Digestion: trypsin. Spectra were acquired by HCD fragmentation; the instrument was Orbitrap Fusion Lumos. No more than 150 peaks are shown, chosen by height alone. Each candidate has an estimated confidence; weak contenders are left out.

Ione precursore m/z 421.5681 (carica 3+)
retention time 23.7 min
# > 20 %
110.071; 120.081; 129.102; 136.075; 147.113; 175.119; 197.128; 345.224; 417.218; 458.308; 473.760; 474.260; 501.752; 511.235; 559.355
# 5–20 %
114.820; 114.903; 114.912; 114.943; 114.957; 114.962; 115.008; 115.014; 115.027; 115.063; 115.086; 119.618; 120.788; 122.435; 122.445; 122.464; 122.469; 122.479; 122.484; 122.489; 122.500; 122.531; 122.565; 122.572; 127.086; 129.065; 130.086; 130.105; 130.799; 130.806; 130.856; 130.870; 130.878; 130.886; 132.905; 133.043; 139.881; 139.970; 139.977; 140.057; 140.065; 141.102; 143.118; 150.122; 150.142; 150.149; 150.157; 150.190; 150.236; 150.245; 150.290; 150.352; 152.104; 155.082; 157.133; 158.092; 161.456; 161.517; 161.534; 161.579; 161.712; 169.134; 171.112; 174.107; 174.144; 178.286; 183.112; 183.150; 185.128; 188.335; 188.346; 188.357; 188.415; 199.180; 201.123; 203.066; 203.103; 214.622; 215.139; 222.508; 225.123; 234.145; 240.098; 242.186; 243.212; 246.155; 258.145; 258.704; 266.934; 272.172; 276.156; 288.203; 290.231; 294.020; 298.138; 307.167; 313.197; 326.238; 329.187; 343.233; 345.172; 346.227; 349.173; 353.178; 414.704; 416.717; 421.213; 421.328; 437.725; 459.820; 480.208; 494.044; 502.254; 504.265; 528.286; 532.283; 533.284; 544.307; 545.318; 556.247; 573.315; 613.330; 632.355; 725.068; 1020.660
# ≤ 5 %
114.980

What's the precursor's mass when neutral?
Taking the proton mass 1.00728 off the m/z and then multiplying by 3 gives 1261.682 Da.

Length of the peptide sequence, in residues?
The peptide has 11 residues.

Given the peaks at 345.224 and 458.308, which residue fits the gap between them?
gap=113.084; residue=leucine or isoleucine (L/I); residue mass=113.084

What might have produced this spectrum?
1. KITSNC(+57.02)TIGLR (99%)

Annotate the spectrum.
immonium C(cam) at 133.043, y1-NH3 at 158.092, y1 at 175.119, b2 at 242.186, y2 at 288.203, b3 at 343.233, y3 at 345.224, y3 13C at 346.227, y7^2 at 417.218, y4 at 458.308, b5 at 544.307, y5 at 559.355